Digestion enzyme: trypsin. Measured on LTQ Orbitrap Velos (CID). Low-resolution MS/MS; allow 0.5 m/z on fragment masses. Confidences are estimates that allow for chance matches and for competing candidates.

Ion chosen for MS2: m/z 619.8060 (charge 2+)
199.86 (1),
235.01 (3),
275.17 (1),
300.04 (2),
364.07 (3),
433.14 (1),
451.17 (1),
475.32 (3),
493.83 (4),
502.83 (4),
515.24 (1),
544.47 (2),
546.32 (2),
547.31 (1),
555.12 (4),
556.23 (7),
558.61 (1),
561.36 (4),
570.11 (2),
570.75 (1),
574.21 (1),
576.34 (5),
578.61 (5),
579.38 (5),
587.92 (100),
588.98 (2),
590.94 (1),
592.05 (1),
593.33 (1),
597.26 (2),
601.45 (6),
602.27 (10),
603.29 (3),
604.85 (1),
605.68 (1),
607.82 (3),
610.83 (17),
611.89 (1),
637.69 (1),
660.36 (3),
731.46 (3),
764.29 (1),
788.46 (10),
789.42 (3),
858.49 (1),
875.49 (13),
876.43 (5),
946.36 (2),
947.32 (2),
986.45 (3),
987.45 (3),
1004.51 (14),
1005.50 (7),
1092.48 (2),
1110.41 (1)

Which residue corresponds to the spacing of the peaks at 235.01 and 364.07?
The step is 129.06; glutamate (E) has residue mass 129.04 and matches it.

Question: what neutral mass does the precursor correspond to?
Result 1237.597 Da; calc: (m/z − 1.00728) × 2.

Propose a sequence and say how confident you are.
SM[Oxidation]ESGANASLKK, probability 99%

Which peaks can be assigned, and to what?
610.83 [precursor-H2O^2], 1004.51 [y10], 875.49 [y9], 788.46 [y8], 1005.50 [y10 M+1], 876.43 [y9 M+1], 576.34 [y11^2], 502.83 [y10^2], 493.83 [y10-H2O^2], 235.01 [b2], 789.42 [y8 M+1], 660.36 [y6], 986.45 [y10-H2O], 475.32 [y4], 731.46 [y7], 364.07 [b3], 546.32 [y5], 946.36 [b10-H2O], 1092.48 [b11], 764.29 [b8], 275.17 [y2], 547.31 [y5 M+1]

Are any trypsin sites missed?
Total missed: 1 (after K11).

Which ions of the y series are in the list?
y2, y4, y5, y6, y7, y8, y9, y10 and y11.

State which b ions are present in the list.
b2, b3, b8 and b11.

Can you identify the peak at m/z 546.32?
m/z 546.32 is due to y5, that is, the last 5 residues (ASLKK), charge 1+.